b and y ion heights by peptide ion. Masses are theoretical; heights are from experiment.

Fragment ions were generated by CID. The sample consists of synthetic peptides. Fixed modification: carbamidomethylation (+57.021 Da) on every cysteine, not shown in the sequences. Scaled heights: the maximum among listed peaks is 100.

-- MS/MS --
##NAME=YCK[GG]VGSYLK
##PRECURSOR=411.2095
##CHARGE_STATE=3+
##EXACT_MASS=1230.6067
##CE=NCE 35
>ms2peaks
147.113 : 3 (y1+)
255.650 : 4 (y4++)
260.197 : 3 (y2+)
284.160 : 27 (y5++)
324.101 : 17 (b2+)
333.695 : 55 (y6++)
361.668 : 12 (b5++)
405.184 : 12 (b6++)
423.260 : 9 (y3+)
454.764 : 10 (y7++)
486.716 : 5 (b7++)
510.292 : 16 (y4+)
534.779 : 7 (y8++)
543.258 : 6 (b8++)
566.239 : 12 (b3+)
567.314 : 100 (y5+)
665.308 : 8 (b4+)
666.382 : 7 (y6+)
722.329 : 1 (b5+)

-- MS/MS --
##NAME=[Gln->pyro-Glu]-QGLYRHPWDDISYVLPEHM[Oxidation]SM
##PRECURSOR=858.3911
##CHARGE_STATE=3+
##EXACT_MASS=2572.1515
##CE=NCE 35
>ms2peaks
374.144 : 1 (y6++)
384.126 : 2 (y3+)
430.686 : 1 (y7++)
511.254 : 6 (b8++)
521.185 : 8 (y4+)
561.752 : 1 (y9++)
568.767 : 16 (b9++)
601.309 : 4 (b5+)
626.281 : 73 (b10++)
650.227 : 2 (y5+)
682.823 : 26 (b11++)
719.323 : 3 (y12++)
726.339 : 34 (b12++)
738.368 : 25 (b6+)
747.280 : 86 (y6+)
807.870 : 47 (b13++)
835.421 : 3 (b7+)
913.947 : 100 (b15++)
918.403 : 10 (y15++)
959.432 : 15 (y8+)
962.473 : 2 (b16++)
1021.500 : 2 (b8+)
1026.994 : 7 (b17++)
1095.524 : 8 (b18++)
1122.496 : 10 (y9+)
1136.527 : 4 (b9+)
1146.514 : 1 (y18++)
1169.042 : 2 (b19++)
1209.528 : 15 (y10+)
1212.557 : 2 (b20++)
1251.554 : 4 (b10+)
1322.612 : 5 (y11+)
1364.638 : 3 (b11+)
1437.639 : 2 (y12+)
1552.666 : 1 (y13+)
1614.734 : 1 (b13+)

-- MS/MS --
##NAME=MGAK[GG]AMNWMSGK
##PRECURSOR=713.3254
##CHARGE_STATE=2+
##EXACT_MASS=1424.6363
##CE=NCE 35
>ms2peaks
204.134 : 1 (y2+)
260.106 : 6 (b3+)
291.166 : 23 (y3+)
361.668 : 1 (y6++)
422.207 : 20 (y4+)
427.188 : 3 (y7++)
462.707 : 1 (y8++)
502.244 : 37 (b4+)
502.726 : 8 (b8++)
568.246 : 1 (b9++)
573.281 : 32 (b5+)
583.776 : 38 (y9++)
608.286 : 22 (y5+)
611.762 : 4 (b10++)
619.294 : 42 (y10++)
640.273 : 4 (b11++)
647.805 : 35 (y11++)
704.322 : 83 (b6+)
722.329 : 24 (y6+)
818.365 : 11 (b7+)
853.370 : 56 (y7+)
924.407 : 100 (y8+)
1004.444 : 14 (b8+)
1135.484 : 19 (b9+)
1166.545 : 10 (y9+)
1222.517 : 9 (b10+)
1237.582 : 1 (y10+)
1279.538 : 4 (b11+)
1294.603 : 2 (y11+)

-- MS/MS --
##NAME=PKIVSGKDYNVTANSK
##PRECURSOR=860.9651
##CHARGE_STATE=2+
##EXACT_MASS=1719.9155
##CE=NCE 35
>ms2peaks
339.239 : 15 (b3+)
348.188 : 15 (y3+)
413.245 : 3 (b8++)
419.225 : 12 (y4+)
438.307 : 22 (b4+)
520.273 : 41 (y5+)
525.340 : 19 (b5+)
570.288 : 3 (y10++)
582.361 : 17 (b6+)
601.332 : 3 (b11++)
619.341 : 12 (y6+)
642.315 : 7 (y12++)
651.856 : 5 (b12++)
687.375 : 10 (b13++)
691.849 : 20 (y13++)
710.456 : 24 (b7+)
733.384 : 20 (y7+)
744.396 : 14 (b14++)
748.391 : 69 (y14++)
787.912 : 58 (b15++)
812.439 : 41 (y15++)
825.483 : 54 (b8+)
896.447 : 59 (y8+)
988.546 : 17 (b9+)
1011.474 : 64 (y9+)
1102.589 : 15 (b10+)
1139.569 : 14 (y10+)
1196.591 : 47 (y11+)
1201.658 : 59 (b11+)
1283.623 : 100 (y12+)
1302.705 : 20 (b12+)
1373.742 : 19 (b13+)
1382.691 : 41 (y13+)
1487.785 : 10 (b14+)
1495.775 : 15 (y14+)

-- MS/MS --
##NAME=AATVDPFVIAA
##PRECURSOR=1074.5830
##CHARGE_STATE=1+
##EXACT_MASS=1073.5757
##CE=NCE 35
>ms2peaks
458.225 : 2 (b5+)
555.277 : 1 (b6+)
617.366 : 25 (y6+)
702.346 : 9 (b7+)
732.393 : 9 (y7+)
801.414 : 76 (b8+)
831.461 : 1 (y8+)
914.498 : 100 (b9+)
932.509 : 4 (y9+)
985.535 : 54 (b10+)
1003.546 : 2 (y10+)

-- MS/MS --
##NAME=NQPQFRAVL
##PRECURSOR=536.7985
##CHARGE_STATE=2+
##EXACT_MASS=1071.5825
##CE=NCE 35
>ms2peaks
231.170 : 2 (y2+)
243.109 : 31 (b2+)
415.748 : 18 (y7++)
421.717 : 10 (b7++)
458.309 : 3 (y4+)
468.220 : 1 (b4+)
471.251 : 85 (b8++)
479.777 : 3 (y8++)
605.377 : 2 (y5+)
615.289 : 2 (b5+)
771.390 : 2 (b6+)
830.488 : 100 (y7+)
842.427 : 5 (b7+)
941.495 : 2 (b8+)